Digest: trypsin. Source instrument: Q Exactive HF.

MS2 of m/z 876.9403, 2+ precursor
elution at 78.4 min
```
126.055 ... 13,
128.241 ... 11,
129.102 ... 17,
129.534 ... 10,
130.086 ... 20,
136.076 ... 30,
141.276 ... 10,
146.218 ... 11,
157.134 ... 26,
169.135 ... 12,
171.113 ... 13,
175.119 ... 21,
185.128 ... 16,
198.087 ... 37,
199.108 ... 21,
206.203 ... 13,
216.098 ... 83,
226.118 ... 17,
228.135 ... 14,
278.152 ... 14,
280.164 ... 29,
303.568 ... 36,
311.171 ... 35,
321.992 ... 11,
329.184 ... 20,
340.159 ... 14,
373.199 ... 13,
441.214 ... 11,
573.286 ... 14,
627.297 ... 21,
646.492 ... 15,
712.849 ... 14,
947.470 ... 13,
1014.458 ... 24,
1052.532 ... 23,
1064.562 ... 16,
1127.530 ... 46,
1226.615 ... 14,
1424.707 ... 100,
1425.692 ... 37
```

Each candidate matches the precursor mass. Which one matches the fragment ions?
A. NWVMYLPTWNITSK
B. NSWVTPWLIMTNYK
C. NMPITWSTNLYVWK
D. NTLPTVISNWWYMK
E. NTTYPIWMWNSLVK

Selected: D, NTLPTVISNWWYMK. b and y ions matched: 0 for A, 0 for B, 0 for C, 10 for D and 1 for E.

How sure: 0.99
Explained peaks:
1424.707 → y(11)
216.098 → b(2)
1127.530 → y(8)
198.087 → b(2)-H2O
311.171 → b(3)-H2O
136.076 → Y immonium
1014.458 → y(7)
199.108 → int PT
627.297 → y(4)
329.184 → b(3)
130.086 → y(1)-NH3
129.102 → y(1)-H2O
712.849 → y(11)++
278.152 → y(2)
1226.615 → y(9)
171.113 → int PT-CO
441.214 → y(3)